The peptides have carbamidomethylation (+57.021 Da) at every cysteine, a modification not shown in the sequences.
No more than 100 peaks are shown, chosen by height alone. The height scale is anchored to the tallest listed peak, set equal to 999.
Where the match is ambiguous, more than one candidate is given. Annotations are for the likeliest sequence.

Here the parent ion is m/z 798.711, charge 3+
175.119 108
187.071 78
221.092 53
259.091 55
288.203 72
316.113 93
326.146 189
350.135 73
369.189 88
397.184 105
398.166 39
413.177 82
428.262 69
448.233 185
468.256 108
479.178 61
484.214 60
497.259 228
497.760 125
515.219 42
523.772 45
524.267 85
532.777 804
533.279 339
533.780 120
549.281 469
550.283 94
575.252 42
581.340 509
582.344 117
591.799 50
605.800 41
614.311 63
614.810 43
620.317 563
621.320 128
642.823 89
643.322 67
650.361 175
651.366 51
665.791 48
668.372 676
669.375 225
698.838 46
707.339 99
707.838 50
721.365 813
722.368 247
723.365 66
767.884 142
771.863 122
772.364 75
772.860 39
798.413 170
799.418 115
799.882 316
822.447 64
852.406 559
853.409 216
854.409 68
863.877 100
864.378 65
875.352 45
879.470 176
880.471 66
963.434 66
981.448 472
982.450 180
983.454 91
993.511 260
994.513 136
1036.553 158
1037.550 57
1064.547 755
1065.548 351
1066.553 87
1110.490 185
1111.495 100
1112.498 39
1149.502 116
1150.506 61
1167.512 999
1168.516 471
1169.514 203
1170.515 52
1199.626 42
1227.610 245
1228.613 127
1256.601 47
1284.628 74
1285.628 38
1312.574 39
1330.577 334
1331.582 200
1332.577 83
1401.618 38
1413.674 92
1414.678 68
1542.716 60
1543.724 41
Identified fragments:
* 175.119 = y1 +R
* 288.203 = y2 +L
* 448.233 = y3 +C
* 549.281 = y4 +T
* 620.317 = y5 +A
* 721.365 = y6 +T
* 852.406 = y7 +M
* 981.448 = y8 +E
* 1110.490 = y9 +E
* 1167.512 = y10 +G
* 1330.577 = y11 +Y
* 665.791 = y11 2+
* 1401.618 = y12 +A
* 863.877 = y16 2+
* 369.189 = b3 +RPD
* 468.256 = b4 +V
* 581.340 = b5 +I
* 668.372 = b6 +S
* 822.447 = b8 +PG
* 879.470 = b9 +G
* 993.511 = b10 +N
* 497.259 = b10 2+
* 1064.547 = b11 +A
* 532.777 = b11 2+
* 1227.610 = b12 +Y
* 614.311 = b12 2+
* 1284.628 = b13 +G
* 642.823 = b13 2+
* 1413.674 = b14 +E
* 707.339 = b14 2+
* 1542.716 = b15 +E
* 771.863 = b15 2+
* 963.434 = y8-H2O
* 1149.502 = y10-H2O
* 575.252 = y10-H2O 2+
* 1312.574 = y11-H2O
* 650.361 = b6-H2O
* 523.772 = b11-H2O 2+
* 524.267 = b11-NH3 2+
* 605.800 = b12-NH3 2+
* 1036.553 = a11
* 187.071 = internal GE
* 221.092 = internal YG
* 259.091 = internal EE
* 316.113 = internal GEE
* 326.146 = internal PGGN
* 350.135 = internal YGE
* 397.184 = internal PGGNA
* 479.178 = internal YGEE
* 497.760 = b10 2+ M+1
* 533.279 = b11 2+ M+1
* 533.780 = b11 2+ M+2
* 550.283 = y4 M+1
* 582.344 = b5 M+1
* 614.810 = b12 2+ M+1
* 621.320 = y5 M+1
* 643.322 = b13 2+ M+1
* 651.366 = b6-H2O M+1
* 669.375 = b6 M+1
* 707.838 = b14 2+ M+1
* 722.368 = y6 M+1
* 723.365 = y6 M+2
* 772.364 = b15 2+ M+1
* 772.860 = b15 2+ M+2
* 853.409 = y7 M+1
* 854.409 = y7 M+2
* 864.378 = y16 2+ M+1
* 880.471 = b9 M+1
* 982.450 = y8 M+1
* 983.454 = y8 M+2
* 994.513 = b10 M+1
* 1037.550 = a11 M+1
* 1065.548 = b11 M+1
* 1066.553 = b11 M+2
* 1111.495 = y9 M+1
* 1112.498 = y9 M+2
* 1150.506 = y10-H2O M+1
* 1168.516 = y10 M+1
* 1169.514 = y10 M+2
* 1170.515 = y10 M+3
* 1228.613 = b12 M+1
* 1285.628 = b13 M+1
* 1331.582 = y11 M+1
* 1332.577 = y11 M+2
* 1414.678 = b14 M+1
* 1543.724 = b15 M+1
Best match: RPDVISPGGNAYGEEMTATCLR (confidence 0.99)
Modifications: only the fixed ones
Chemical formula: C99H160N30O35S2
Calculated monoisotopic mass: 2393.1104 Da
Backbone bonds with an ion: 18 of 21
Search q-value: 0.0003

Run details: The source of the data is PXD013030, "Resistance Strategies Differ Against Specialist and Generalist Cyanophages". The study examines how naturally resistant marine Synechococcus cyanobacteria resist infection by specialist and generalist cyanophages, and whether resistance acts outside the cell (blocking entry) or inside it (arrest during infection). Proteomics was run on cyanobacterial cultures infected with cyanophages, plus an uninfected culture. Conditions of this sample: organism: Synechococcus; treatment: cyanophage infection. Protease for the digest: trypsin. Mass spectrometer Q Exactive, fragmentation HCD.